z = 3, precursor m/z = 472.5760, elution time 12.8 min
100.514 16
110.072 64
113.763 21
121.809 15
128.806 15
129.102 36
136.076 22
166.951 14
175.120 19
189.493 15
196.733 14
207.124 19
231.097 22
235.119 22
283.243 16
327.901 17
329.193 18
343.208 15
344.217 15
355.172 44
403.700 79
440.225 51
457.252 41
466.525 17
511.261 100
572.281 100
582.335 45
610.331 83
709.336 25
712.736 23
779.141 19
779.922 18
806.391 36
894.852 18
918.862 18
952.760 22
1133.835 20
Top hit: RPADAVPHDQPGR - 0.99
Monoisotopic mass: 1414.7066 Da
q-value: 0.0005
Source protein: ESX-3 secretion system protein EccC3 (eccC3, P9WNA9)
Residues: 1009-1021
Annotated peaks:
572.281  y5
511.261  b5
610.331  b6
403.700  y7++
110.072  immonium H
440.225  b4
582.335  a6
355.172  y6++
457.252  y4
806.391  y7
709.336  y6
235.119  int(PH)
175.120  y1
207.124  int(PH-CO)
329.193  y3

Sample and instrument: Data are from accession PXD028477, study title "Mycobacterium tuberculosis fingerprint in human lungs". The study covers Homo sapiens and Mycobacterium tuberculosis H37Rv. Conditions of this sample: material: exhaled breath condensate; extract: total protein, trypsin digest. Proteins were cut into peptides with trypsin. MS/MS acquired on Q Exactive HF-X.